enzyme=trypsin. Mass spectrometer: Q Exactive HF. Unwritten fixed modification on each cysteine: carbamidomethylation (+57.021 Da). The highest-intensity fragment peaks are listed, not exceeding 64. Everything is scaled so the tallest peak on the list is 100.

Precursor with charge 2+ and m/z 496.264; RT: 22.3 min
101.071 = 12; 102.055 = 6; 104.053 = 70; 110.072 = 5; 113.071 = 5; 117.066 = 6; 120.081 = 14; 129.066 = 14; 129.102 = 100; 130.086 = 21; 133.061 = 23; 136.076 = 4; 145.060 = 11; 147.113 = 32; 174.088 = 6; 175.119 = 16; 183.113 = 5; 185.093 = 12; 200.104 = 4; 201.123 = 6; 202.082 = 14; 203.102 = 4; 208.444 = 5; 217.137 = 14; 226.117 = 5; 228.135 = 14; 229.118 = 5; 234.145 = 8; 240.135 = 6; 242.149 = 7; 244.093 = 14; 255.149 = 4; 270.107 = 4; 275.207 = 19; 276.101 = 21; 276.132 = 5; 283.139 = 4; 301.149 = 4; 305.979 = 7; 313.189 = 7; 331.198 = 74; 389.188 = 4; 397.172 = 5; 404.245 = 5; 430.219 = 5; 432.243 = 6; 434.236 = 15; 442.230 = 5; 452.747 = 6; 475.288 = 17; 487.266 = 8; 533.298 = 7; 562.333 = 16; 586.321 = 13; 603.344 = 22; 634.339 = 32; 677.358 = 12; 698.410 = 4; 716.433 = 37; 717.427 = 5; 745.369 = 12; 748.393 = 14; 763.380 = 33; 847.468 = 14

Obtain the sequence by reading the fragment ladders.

With a charge of 2+, the precursor at m/z 496.264 amounts to 990.513 Da as a neutral molecule.

y ladder as read from the C-terminus, with water plus a proton (19.018) as the base:
y1 147.113: +128.095 = K
y2 275.207: +128.094 = K
y3 404.245: +129.038 = E
y4 475.288: +71.043 = A
y5 603.344: +128.056 = Q
y6 716.433: +113.089 = L/I
y7 847.468: +131.035 = M
What remains between the final y ion and the whole peptide (MH+)? 144.05 = possibly G + S (order not shown)

b ions read from the N-terminal end; the starting point is a proton (1.007):
b2 145.060: +144.053 = possibly G + S (order not shown)
b3 276.101: +131.041 = M
b4 389.188: +113.087 = L/I

Partial sequence: [144.053 Da]MLQAEKK. Leu and Ile weigh the same, so both are written L.

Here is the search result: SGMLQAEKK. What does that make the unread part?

The gap of 144.053 is SG, calculated 144.053.
Total: 990.517 Da calculated, 990.513 Da from the precursor.

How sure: secure, 99%
Marked peaks:
- immonium Q, 101.071
- immonium E, 102.055
- immonium M, 104.053
- a2, 117.066
- y1-H2O, 129.102
- y1-NH3, 130.086
- b2, 145.060
- y1, 147.113
- y2, 275.207
- b3, 276.101
- int(LQA), 313.189
- b4, 389.188
- y3, 404.245
- int(LQAE), 442.230
- y8++, 452.747
- y4, 475.288
- precursor-H2O++, 487.266
- y5-NH3, 586.321
- y5, 603.344
- y6-H2O, 698.410
- y6, 716.433
- y7, 847.468